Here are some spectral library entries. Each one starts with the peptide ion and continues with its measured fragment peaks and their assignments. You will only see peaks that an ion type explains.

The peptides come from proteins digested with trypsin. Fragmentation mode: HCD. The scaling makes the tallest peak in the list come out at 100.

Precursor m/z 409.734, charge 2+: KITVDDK
101.11, 8 a(1)
129.10, 100 y(1)-H2O
130.09, 11 y(1)-NH3
147.11, 24 y(1)
173.13, 6 int(TV-CO)
187.14, 6 int(IT-CO)
197.13, 3 int(IT-H2O)
201.12, 8 int(TV)
214.19, 4 a(2)
215.14, 6 int(IT)
224.18, 4 b(2)-H2O
225.16, 4 b(2)-NH3
242.19, 6 b(2)
244.13, 6 y(2)-H2O
245.11, 5 y(2)-NH3
262.14, 50 y(2)
316.15, 3 int(TVD)
326.21, 2 b(3)-NH3
359.16, 4 y(3)-H2O
377.17, 22 y(3)
400.73, 2 p-H2O(2+)
401.22, 11 p-NH3(2+)
431.18, 5 int(TVDD)
476.23, 11 y(4)
529.33, 2 a(5)
539.32, 2 b(5)-H2O
540.30, 5 b(5)-NH3
557.33, 8 b(5)
559.27, 3 y(5)-H2O
577.28, 59 y(5)
672.36, 6 b(6)
690.37, 40 y(6)
How sure: confident, 99%